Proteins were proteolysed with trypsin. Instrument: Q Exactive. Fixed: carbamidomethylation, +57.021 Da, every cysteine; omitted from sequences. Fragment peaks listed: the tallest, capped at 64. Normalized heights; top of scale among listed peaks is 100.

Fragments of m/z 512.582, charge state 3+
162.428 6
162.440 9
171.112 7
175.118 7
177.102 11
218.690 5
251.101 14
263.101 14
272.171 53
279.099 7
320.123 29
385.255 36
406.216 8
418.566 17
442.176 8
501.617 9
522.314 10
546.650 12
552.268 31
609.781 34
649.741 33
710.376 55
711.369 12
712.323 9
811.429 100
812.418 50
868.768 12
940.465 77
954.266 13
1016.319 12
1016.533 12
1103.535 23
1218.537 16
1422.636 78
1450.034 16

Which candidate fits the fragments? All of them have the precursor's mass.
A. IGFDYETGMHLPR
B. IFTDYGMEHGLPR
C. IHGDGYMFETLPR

A
Per candidate, the matched b and y ions number 13 for A, 4 for B and 4 for C.

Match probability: 99%
Labelled peaks:
  171.112 b2
  175.118 y1
  251.101 internal-DY-CO
  263.101 internal-FD
  272.171 y2
  279.099 internal-DY
  320.123 internal-GFD
  385.255 y3
  406.216 y7^2
  522.314 y4
  552.268 y9^2
  609.781 y10^2
  710.376 y6
  811.429 y7
  940.465 y8
  1103.535 y9
  1422.636 y12